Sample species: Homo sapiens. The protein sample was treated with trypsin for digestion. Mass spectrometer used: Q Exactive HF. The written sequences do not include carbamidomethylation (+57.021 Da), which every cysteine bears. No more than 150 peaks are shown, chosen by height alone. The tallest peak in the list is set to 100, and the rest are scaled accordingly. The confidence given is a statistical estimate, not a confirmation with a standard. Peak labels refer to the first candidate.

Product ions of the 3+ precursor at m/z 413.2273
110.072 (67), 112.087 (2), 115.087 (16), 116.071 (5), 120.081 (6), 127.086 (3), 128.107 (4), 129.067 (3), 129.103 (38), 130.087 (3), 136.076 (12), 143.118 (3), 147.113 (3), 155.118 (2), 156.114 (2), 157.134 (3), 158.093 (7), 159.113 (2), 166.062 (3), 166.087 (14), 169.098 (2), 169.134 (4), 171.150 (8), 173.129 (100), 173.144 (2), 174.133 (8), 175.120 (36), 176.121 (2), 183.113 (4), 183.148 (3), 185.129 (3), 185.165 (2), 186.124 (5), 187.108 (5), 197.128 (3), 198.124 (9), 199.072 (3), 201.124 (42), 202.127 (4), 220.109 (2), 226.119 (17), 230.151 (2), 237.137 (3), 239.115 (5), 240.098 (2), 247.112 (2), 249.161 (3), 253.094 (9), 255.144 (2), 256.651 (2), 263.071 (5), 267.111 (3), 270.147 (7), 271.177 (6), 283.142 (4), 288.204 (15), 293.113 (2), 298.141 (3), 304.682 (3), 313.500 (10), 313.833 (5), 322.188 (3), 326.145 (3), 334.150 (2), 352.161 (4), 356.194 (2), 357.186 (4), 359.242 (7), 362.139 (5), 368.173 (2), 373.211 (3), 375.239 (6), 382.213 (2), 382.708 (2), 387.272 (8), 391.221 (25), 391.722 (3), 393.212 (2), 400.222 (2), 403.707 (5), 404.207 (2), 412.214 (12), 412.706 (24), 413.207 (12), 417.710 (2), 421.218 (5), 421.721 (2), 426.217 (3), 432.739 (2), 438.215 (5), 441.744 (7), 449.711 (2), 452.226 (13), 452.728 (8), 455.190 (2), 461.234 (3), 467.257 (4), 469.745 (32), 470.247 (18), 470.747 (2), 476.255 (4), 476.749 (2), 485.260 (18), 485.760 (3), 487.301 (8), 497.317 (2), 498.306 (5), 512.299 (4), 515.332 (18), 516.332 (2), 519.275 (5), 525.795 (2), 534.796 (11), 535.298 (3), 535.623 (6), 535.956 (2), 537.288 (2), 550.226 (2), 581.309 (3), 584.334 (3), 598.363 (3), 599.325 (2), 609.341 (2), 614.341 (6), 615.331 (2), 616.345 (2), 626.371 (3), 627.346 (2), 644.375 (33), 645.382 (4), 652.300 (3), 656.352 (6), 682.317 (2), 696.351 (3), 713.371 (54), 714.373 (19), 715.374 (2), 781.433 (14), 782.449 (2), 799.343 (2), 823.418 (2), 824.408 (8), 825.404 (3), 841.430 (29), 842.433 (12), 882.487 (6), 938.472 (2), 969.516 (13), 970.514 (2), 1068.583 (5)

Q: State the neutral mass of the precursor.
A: 1236.660 Da, the result of (m/z minus 1.00728) times 3.

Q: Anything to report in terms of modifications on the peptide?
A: None.

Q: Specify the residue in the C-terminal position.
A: Arginine (R)

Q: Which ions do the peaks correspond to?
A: 175.12 y1 +R, 288.20 y2 +L, 375.24 y3 +S, 512.30 y4 +H, 256.65 y4^2+, 599.33 y5 +S, 656.35 y6 +G, 713.37 y7 +G, 357.19 y7^2+, 841.43 y8 +Q, 421.22 y8^2+, 469.75 y9^2+ +P, 313.50 y9^3+, 519.28 y10^2+ +V, 201.12 b2 +SI, 158.09 y1-17, 271.18 y2-17, 696.35 y7-17, 823.42 y8-18, 824.41 y8-17, 461.23 y9-17^2+, 183.11 b2-18, 173.13 a2, 169.13 int(VP-28), 197.13 int(VP), 198.12 int(PQ-28), 226.12 int(PQ), 283.14 int(PQG), 382.21 int(VPQG), 110.07 immonium H, 112.09 immonium R-17, 174.13 a2 M+1, 176.12 y1 M+1, 202.13 b2 M+1, 313.83 y9^3+ M+1, 421.72 y8^2+ M+1, 470.25 y9^2+ M+1, 470.75 y9^2+ M+2, 714.37 y7 M+1, 715.37 y7 M+2, 825.40 y8-17 M+1, 842.43 y8 M+1

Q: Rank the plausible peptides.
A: SIVPQGGSHSLR
Match confidence: 0.99